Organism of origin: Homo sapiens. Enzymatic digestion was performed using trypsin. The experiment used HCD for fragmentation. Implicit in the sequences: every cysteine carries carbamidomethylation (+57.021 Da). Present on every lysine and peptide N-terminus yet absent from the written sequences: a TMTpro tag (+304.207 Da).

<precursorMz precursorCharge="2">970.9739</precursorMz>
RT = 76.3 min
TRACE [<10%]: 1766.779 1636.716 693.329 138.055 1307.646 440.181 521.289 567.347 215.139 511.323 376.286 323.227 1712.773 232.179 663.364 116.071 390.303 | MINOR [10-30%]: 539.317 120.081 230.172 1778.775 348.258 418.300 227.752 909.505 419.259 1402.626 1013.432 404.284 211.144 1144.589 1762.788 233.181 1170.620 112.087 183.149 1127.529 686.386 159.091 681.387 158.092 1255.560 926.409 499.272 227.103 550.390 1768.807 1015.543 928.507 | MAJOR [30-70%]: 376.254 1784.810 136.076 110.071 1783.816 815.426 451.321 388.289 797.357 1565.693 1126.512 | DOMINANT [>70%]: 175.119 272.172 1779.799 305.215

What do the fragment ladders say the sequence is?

Neutral precursor mass: 1939.933 Da, from m/z 970.9739 at charge 2+.

y fragments, read from the C-terminus, starting with one water and one proton (19.018):
y1 175.119: +156.101 = R
y ion 797.357: +622.238 = unidentified residues
y ion 926.409: +129.052 = E
y ion 1013.432: +87.023 = S
y ion 1126.512: +113.080 = L/I
y ion 1255.560: +129.048 = E
y ion 1402.626: +147.066 = F
y ion 1565.693: +163.067 = Y
Spacing between the final y ion and MH+: 375.25 = A with the terminal +304.21

We read the b series from the N-terminus, starting from a proton (1.007):
b1 376.254: +375.247 = A with the terminal +304.21
b2 539.317: +163.063 = Y
b3 686.386: +147.069 = F
b4 815.426: +129.040 = E
b5 928.507: +113.081 = L/I
b6 1015.543: +87.036 = S
b7 1144.589: +129.046 = E
b8 1307.646: +163.057 = Y

Between the cleavages of b 1307.646 and y 175.119, by the precursor mass: 459.18 = unidentified residues

These singly charged ions give only part of the sequence: AYFELSEY{459.18}R. Any L could be I.

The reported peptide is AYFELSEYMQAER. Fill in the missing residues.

459.18: MQAE, 459.179 by calculation
Whole peptide: calculated 1939.931 Da, measured 1939.933.

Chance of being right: 99%
Fragment assignments:
y1 175.119
intact tag 305.215
b1 376.254
imm(Y) 136.076
b4 815.426
y6 797.357
y12 1565.693
y9 1126.512
b2 539.317
imm(F) 120.081
a1 348.258
y11 1402.626
y8 1013.432
b7 1144.589
imm(R-17) 112.087
b3 686.386
y1-17 158.092
y10 1255.560
y7 926.409
b6 1015.543
b5 928.507
b8 1307.646
internal YFE 440.181
a2 511.323